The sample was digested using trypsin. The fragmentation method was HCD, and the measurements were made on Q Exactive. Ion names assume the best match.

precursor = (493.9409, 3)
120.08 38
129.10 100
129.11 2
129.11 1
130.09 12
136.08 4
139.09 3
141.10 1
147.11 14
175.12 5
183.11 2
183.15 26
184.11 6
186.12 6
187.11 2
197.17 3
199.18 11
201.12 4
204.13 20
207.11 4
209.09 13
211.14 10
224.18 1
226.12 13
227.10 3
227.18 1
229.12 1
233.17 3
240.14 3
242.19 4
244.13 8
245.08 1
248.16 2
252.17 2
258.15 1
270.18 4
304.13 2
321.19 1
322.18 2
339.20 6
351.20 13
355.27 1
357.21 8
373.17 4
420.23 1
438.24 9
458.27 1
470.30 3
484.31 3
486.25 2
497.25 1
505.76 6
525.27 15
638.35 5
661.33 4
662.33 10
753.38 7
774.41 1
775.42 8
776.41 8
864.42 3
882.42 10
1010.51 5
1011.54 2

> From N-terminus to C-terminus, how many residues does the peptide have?
Length: 13 residues.

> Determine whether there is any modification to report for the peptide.
The answer is no.

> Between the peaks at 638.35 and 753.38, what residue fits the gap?
That is a gap of 115.03, so it matches aspartate (D) (residue mass 115.03).

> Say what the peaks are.
* 147.11 = y1 +K
* 204.13 = y2 +G
* 351.20 = y3 +F
* 438.24 = y4 +S
* 525.27 = y5 +S
* 638.35 = y6 +L
* 753.38 = y7 +D
* 882.42 = y8 +E
* 1010.51 = y9 +K
* 505.76 = y9 2+
* 244.13 = b2 +DK
* 357.21 = b3 +L
* 470.30 = b4 +I
* 129.10 = y1-H2O
* 130.09 = y1-NH3
* 186.12 = y2-H2O
* 187.11 = y2-NH3
* 420.23 = y4-H2O
* 864.42 = y8-H2O
* 497.25 = y9-NH3 2+
* 226.12 = b2-H2O
* 227.10 = b2-NH3
* 339.20 = b3-H2O
* 183.11 = internal LS-H2O
* 199.18 = internal LI-CO
* 201.12 = internal LS
* 227.18 = internal LI
* 229.12 = internal DL
* 240.14 = internal KE-H2O
* 242.19 = internal KL
* 245.08 = internal ED
* 258.15 = internal KE
* 355.27 = internal KLI
* 373.17 = internal KED
* 484.31 = internal LIKE
* 486.25 = internal IKED
* 120.08 = imm. F

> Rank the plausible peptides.
DKLIKEDLSSFGK
Reliability: 0.99

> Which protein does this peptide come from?
ABC transporter, periplasmic substrate-binding protein (TDE_0386, Q73QQ7), residues 310 to 322.